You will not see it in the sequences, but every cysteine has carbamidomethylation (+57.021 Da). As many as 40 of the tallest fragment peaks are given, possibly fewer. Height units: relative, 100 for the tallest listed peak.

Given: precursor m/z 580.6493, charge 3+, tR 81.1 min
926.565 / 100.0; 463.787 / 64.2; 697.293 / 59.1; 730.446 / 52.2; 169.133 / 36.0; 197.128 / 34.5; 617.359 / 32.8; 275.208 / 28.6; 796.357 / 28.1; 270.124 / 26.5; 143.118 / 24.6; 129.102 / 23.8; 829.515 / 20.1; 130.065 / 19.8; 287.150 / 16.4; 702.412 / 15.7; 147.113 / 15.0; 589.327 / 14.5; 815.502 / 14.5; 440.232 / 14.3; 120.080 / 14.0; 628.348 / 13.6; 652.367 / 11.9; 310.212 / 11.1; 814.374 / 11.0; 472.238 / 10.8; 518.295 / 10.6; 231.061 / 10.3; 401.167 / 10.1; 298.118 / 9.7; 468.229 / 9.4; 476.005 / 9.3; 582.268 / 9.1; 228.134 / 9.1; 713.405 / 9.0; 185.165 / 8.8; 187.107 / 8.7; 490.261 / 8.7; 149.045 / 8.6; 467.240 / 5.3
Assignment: QWGIDDVPVIVQDKK
P(correct): 99%
PTMs: none
Monoisotopic mass: 1738.9254 Da
Precursor mass error: +0.4 ppm
Order not fixed by the main ion series: Q1-W2, G3-I4, D5-V7, Q12-D13
Peak annotations: 147.11 y1, 275.21 y2, 518.30 y4, 617.36 y5, 730.45 y6, 829.52 y7, 926.57 y8, 463.79 y8++, 628.35 y11++, 713.41 y13++, 814.37 b7, 129.10 y1-H2O, 187.11 y3-NH3++, 298.12 b2-NH3, 467.24 b4-H2O, 468.23 b4-NH3, 582.27 b5-H2O, 697.29 b6-H2O, 796.36 b7-H2O, 287.15 a2, 169.13 internal VP-CO, 197.13 internal VP, 228.13 internal VQ, 231.06 internal DD, 310.21 internal PVI, 401.17 internal GIDD, 652.37 internal PVIVQD

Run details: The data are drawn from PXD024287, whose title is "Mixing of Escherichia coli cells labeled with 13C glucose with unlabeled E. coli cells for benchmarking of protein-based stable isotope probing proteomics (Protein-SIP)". Species sampled: Escherichia coli. Benchmark for protein-based stable isotope probing (Protein-SIP) algorithms. Escherichia coli was grown to near-complete labeling on M9 glucose in which 1% or 10% of the glucose was single-carbon (13C2) or fully labeled (13C1-6) 13C glucose, in triplicate cultures. Labeled cells were then mixed with unlabeled cells at fixed ratios (50% to 99% unlabeled) to test quantification of partial labeling. Recorded for this sample: strain: K-12; material: cell pellet; medium: M9 minimal medium with glucose. Digest: trypsin. Note that the data were acquired on Q Exactive Plus with HCD fragmentation.